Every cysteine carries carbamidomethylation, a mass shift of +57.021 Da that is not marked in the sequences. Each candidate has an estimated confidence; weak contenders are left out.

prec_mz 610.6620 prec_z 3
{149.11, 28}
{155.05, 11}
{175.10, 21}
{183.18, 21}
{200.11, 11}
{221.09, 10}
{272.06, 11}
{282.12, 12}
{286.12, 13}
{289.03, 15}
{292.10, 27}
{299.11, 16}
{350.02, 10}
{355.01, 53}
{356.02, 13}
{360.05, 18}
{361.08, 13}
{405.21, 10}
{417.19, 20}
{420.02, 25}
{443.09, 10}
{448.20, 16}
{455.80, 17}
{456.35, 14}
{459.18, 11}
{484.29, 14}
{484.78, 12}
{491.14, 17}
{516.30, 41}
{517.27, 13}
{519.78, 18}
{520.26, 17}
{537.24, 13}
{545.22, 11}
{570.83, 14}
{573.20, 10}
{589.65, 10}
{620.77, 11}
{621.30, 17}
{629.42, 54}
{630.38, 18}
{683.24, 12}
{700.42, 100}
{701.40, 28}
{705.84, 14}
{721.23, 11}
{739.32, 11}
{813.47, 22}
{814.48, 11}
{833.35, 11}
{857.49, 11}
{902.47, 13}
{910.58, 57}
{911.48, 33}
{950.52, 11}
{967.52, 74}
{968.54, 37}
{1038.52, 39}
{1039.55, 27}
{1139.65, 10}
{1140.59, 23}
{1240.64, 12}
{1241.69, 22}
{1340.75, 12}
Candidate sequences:
1. MCQAVTTAGPIAIVNKR: 99%
Formula: C77H136N24O23S2 | Calculated mass: 1828.9652 Da | Mass error: -0.5 ppm | Share of listed intensity explained: 62% | Backbone bonds with an ion: 14 of 16 | Protein: Transketolase-like (Tery_0721, Q118C1) | Observed mass: 1828.964 Da | Residues whose order the peaks leave open: M1-C2, N15-K16
Identified fragments:
ion	m/z
y6	700.42
y9	967.52
y8	910.58
y5	629.42
y4	516.30
y10	1038.52
y9 iso1	968.54
y8 iso1	911.48
y6 iso1	701.40
b2	292.10
y10 iso1	1039.55
b3	420.02
y7	813.47
y1	175.10
y3	417.19
y10++	519.78
y5 iso1	630.38
b4	491.14
y8++	455.80
y12++	621.30
y14++	705.84
y9++	484.29
y11++	570.83
y2-NH3	286.12
y4 iso1	517.27
y12	1240.64
y7 iso1	814.48
y9-NH3	950.52
b5-NH3	573.20
y11	1139.65

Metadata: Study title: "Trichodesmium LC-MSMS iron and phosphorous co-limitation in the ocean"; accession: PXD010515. Species sampled: Trichodesmium erythraeum IMS101. Conditions of this sample: strain: IMS101. Digestion enzyme: trypsin. The experiment used Orbitrap Fusion as its mass spectrometer. The fragment scans are low resolution (about ±0.5 m/z).